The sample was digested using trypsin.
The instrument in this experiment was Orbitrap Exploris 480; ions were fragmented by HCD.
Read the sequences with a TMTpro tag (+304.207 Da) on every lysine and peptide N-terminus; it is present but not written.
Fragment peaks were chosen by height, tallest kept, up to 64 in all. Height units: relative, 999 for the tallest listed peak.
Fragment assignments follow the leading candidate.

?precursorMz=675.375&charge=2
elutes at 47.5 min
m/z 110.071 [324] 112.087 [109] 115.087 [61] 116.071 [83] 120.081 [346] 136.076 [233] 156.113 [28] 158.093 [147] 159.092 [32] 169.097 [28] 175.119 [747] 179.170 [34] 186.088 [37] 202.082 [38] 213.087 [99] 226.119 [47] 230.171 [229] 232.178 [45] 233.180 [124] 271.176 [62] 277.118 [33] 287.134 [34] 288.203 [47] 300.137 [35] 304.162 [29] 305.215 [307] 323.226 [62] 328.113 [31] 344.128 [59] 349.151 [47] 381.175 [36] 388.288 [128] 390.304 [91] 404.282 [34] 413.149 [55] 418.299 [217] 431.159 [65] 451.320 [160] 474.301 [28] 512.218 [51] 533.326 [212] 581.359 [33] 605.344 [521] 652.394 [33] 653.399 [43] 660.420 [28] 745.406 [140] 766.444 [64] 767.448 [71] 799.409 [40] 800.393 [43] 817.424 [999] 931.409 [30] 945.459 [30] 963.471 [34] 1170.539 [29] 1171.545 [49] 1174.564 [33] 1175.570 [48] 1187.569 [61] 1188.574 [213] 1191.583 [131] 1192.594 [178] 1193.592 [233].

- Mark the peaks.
  - 175.119: y1 +R
- 288.203: y2 +L
- 474.301: y4 +SV
- 605.344: y5 +M
- 817.424: y7 +PD
- 418.299: b1 +I
- 533.326: b2 +D
- 745.406: b4 +PD
- 963.471: b6 +MS
- 158.093: y1-NH3
- 271.176: y2-NH3
- 799.409: y7-H2O
- 800.393: y7-NH3
- 390.304: a1
- 213.087: internal DP
- 328.113: internal DPD
- 344.128: internal PDM
- 431.159: internal PDMS
- 112.087: imm R-NH3
- 305.215: tag ion

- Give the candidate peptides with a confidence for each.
  IDPDMSVLR - 99%

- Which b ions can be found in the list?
  b1, b2, b4 and b6.

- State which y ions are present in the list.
  y1, y2, y4, y5 and y7.